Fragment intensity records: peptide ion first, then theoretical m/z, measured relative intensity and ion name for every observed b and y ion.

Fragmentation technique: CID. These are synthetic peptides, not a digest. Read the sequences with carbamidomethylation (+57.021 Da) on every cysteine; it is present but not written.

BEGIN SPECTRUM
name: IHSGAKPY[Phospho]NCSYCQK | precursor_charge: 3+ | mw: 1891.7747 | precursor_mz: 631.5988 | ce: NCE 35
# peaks
233.624 | 3 <b5^2>
251.150 | 14 <b2>
338.182 | 2 <b3>
435.202 | 1 <y3>
466.241 | 1 <b5>
524.734 | 1 <b9^2>
594.336 | 36 <b6>
598.265 | 3 <y4>
601.704 | 4 <y8^2>
604.750 | 5 <b10^2>
650.230 | 10 <y9^2>
685.297 | 2 <y5>
714.278 | 3 <y10^2>
729.797 | 2 <b12^2>
749.796 | 2 <y11^2>
778.307 | 22 <y12^2>
809.813 | 1 <b13^2>
821.823 | 100 <y13^2>
845.328 | 1 <y6>
873.842 | 3 <b14^2>
890.353 | 3 <y14^2>
1299.453 | 4 <y9>
END SPECTRUM

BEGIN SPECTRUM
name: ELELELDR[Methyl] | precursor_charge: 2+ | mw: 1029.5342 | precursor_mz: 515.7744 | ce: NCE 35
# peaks
189.135 | 28 <y1>
243.134 | 22 <b2>
273.648 | 1 <y4^2>
304.162 | 51 <y2>
330.190 | 6 <y5^2>
372.177 | 15 <b3>
394.711 | 6 <y6^2>
417.246 | 100 <y3>
451.253 | 11 <y7^2>
485.261 | 17 <b4>
546.288 | 84 <y4>
614.303 | 8 <b5>
659.372 | 40 <y5>
727.387 | 6 <b6>
788.415 | 25 <y6>
842.414 | 7 <b7>
END SPECTRUM

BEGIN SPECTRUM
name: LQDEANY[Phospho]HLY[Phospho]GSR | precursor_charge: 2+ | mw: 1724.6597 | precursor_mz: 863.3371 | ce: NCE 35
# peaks
262.151 | 3 <y2>
319.172 | 16 <y3>
357.177 | 9 <b3>
486.219 | 6 <b4>
526.198 | 1 <b8^2>
528.191 | 5 <y7^2>
557.257 | 8 <b5>
562.202 | 43 <y4>
582.740 | 3 <b9^2>
585.212 | 69 <y8^2>
620.731 | 21 <y9^2>
671.299 | 17 <b6>
675.286 | 51 <y5>
685.252 | 52 <y10^2>
704.255 | 4 <b10^2>
732.765 | 19 <b11^2>
742.766 | 100 <y11^2>
776.281 | 18 <b12^2>
812.345 | 76 <y6>
914.329 | 13 <b7>
1051.388 | 43 <b8>
1055.375 | 24 <y7>
1164.472 | 27 <b9>
1169.418 | 35 <y8>
1240.455 | 37 <y9>
1369.497 | 9 <y10>
1407.502 | 14 <b10>
1464.523 | 4 <b11>
1484.524 | 15 <y11>
1551.555 | 3 <b12>
END SPECTRUM

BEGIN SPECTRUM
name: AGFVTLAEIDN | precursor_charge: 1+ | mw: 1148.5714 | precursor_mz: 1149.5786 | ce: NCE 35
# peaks
476.250 | 4 <b5>
490.214 | 2 <y4>
561.251 | 1 <y5>
589.334 | 14 <b6>
660.372 | 19 <b7>
674.336 | 6 <y6>
775.383 | 15 <y7>
789.414 | 78 <b8>
874.452 | 8 <y8>
902.498 | 93 <b9>
1017.525 | 100 <b10>
1021.520 | 2 <y9>
1078.542 | 8 <y10>
END SPECTRUM

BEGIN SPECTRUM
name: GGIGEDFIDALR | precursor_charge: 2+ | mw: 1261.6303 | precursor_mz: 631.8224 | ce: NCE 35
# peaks
228.134 | 5 <b3>
285.156 | 4 <b4>
288.203 | 7 <y2>
359.240 | 17 <y3>
367.713 | 4 <y6^2>
414.198 | 11 <b5>
474.267 | 50 <y4>
489.748 | 4 <y8^2>
518.259 | 24 <y9^2>
529.225 | 15 <b6>
574.801 | 46 <y10^2>
587.351 | 100 <y5>
603.312 | 73 <y11^2>
676.294 | 17 <b7>
734.420 | 40 <y6>
789.378 | 23 <b8>
849.446 | 69 <y7>
904.405 | 12 <b9>
975.442 | 7 <b10>
978.489 | 22 <y8>
1035.510 | 72 <y9>
1088.526 | 13 <b11>
END SPECTRUM

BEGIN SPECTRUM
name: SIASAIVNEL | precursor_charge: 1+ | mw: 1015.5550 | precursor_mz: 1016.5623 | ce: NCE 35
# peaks
375.187 | 4 <y3>
430.230 | 7 <b5>
474.256 | 4 <y4>
543.314 | 27 <b6>
587.340 | 15 <y5>
642.382 | 27 <b7>
658.377 | 5 <y6>
745.409 | 12 <y7>
756.425 | 22 <b8>
816.446 | 17 <y8>
885.468 | 100 <b9>
END SPECTRUM

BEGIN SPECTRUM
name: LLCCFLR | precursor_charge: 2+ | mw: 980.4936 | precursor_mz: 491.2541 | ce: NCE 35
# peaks
175.119 | 19 <y1>
227.175 | 18 <b2>
288.203 | 10 <y2>
298.155 | 2 <y4^2>
378.170 | 57 <y5^2>
387.206 | 11 <b3>
434.712 | 14 <y6^2>
435.271 | 26 <y3>
547.237 | 3 <b4>
595.302 | 21 <y4>
694.305 | 10 <b5>
755.333 | 100 <y5>
807.389 | 21 <b6>
868.417 | 4 <y6>
END SPECTRUM

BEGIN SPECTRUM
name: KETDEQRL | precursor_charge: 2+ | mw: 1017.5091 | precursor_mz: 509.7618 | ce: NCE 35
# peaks
258.145 | 10 <b2>
288.203 | 4 <y2>
359.193 | 4 <b3>
381.193 | 2 <y6^2>
416.262 | 53 <y3>
444.215 | 25 <b7^2>
474.219 | 45 <b4>
545.304 | 59 <y4>
603.262 | 15 <b5>
660.331 | 19 <y5>
731.321 | 2 <b6>
761.379 | 93 <y6>
887.422 | 1 <b7>
890.421 | 100 <y7>
END SPECTRUM